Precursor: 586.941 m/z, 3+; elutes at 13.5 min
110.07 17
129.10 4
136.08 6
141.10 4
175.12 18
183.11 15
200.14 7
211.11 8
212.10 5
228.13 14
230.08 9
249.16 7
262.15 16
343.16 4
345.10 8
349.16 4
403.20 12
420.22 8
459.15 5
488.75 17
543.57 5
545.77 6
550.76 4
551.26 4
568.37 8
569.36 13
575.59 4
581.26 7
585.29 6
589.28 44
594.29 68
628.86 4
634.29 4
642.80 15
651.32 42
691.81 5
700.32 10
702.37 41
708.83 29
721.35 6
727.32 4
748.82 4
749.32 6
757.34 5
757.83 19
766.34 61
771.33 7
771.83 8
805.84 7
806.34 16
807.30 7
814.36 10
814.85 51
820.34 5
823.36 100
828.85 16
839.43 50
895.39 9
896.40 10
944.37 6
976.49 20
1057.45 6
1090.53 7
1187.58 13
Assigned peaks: 823.36: y13(2+) | 594.29: y9(2+) | 766.34: y12(2+) | 814.85: y13-NH3(2+) | 839.43: y6 | 589.28: y4 | 651.32: y10(2+) | 702.37: y5 | 708.83: y11(2+) | 976.49: y7 | 757.83: y12-NH3(2+) | 175.12: y1 | 110.07: imm. H | 488.75: y7(2+) | 642.80: y10-NH3(2+) | 228.13: b2 | 1187.58: y9 | 403.20: y3 | 814.36: y13-H2O(2+) | 700.32: y11-NH3(2+) | 230.08: int(ND) | 211.11: b2-NH3 | 345.10: int(NDD) | 420.22: y6(2+) | 581.26: p-NH3(3+) | 1090.53: y8 | 200.14: a2 | 545.77: y8(2+) | 1057.45: b9 | 212.10: int(NP) | 757.34: y12-H2O(2+) | 459.15: int(NDDN) | 727.32: b12-NH3(2+) | 343.16: b3 | 349.16: int(PNH)
Sequence: INDDNPNHHLWNNR (0.99)
Modified residues: none; Calculated monoisotopic mass: 1757.7982 Da; Matched intensity: 77%; Protein: Uncharacterized protein (Amuc_1188, B2URC8); Protein positions: 11-24; Measured neutral mass: 1757.801 Da; Residues the ladder does not order: none

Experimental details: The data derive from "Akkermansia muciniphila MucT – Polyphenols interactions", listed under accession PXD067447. The sample analysed here came from Akkermansia muciniphila ATCC BAA-835. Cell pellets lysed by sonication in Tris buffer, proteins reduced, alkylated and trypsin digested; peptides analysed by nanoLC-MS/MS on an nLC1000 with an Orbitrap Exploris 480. Sample conditions: strain: MucT (ATCC BAA-835); material: cells; medium: basal medium; treatment: vehicle control; time: 12 h. Protease used: trypsin. Spectra from Orbitrap Exploris 480, fragmentation method HCD.